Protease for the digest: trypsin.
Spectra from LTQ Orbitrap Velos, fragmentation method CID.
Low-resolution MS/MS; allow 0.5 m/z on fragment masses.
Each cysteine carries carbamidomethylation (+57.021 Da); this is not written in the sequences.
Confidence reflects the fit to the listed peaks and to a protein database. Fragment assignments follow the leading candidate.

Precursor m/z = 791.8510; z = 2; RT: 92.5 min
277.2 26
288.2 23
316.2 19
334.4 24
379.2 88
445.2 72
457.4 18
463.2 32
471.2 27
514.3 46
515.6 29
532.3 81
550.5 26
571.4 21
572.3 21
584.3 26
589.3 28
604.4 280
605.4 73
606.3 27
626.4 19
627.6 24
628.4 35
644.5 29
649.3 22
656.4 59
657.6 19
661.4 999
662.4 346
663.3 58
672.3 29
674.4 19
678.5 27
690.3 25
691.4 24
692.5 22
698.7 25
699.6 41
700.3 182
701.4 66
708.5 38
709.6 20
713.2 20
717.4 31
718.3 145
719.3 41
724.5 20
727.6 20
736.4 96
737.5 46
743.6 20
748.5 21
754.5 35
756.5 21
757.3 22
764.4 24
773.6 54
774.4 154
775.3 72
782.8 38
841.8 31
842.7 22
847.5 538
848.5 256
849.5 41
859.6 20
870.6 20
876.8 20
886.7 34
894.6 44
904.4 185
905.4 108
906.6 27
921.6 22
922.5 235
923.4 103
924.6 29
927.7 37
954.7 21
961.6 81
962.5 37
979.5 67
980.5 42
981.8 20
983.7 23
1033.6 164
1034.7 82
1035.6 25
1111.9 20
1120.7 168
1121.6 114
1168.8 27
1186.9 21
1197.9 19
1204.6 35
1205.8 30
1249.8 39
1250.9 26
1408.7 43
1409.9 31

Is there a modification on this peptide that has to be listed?
No modification to report.

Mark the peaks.
379.2 = y3 | 604.4 = y5 | 661.4 = y6 | 847.5 = y7 | 1033.6 = y8 | 1120.7 = y9 | 463.2 = b4 | 736.4 = b6 | 922.5 = b7 | 979.5 = b8 | 1204.6 = b10 | 1408.7 = b12 | 644.5 = y6-NH3 | 445.2 = b4-H2O | 532.3 = b5-H2O | 718.3 = b6-H2O | 904.4 = b7-H2O | 961.6 = b8-H2O | 605.4 = y5 M+1 | 662.4 = y6 M+1 | 719.3 = b6-H2O M+1 | 737.5 = b6 M+1 | 848.5 = y7 M+1 | 905.4 = b7-H2O M+1 | 923.4 = b7 M+1 | 962.5 = b8-H2O M+1 | 980.5 = b8 M+1 | 1034.7 = y8 M+1 | 1121.6 = y9 M+1 | 1205.8 = b10 M+1

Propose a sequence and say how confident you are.
1. EGFESWWGPQGFR (confidence 0.90)

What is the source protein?
Aha1 domain protein (MXAN_2836, Q1D8H6), residues 29 to 41.

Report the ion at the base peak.
The peak at m/z 661.4 belongs to y6, i.e. the last 6 residues (GPQGFR), charge 1+.

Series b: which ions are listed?
b4, b6, b7, b8, b10 and b12.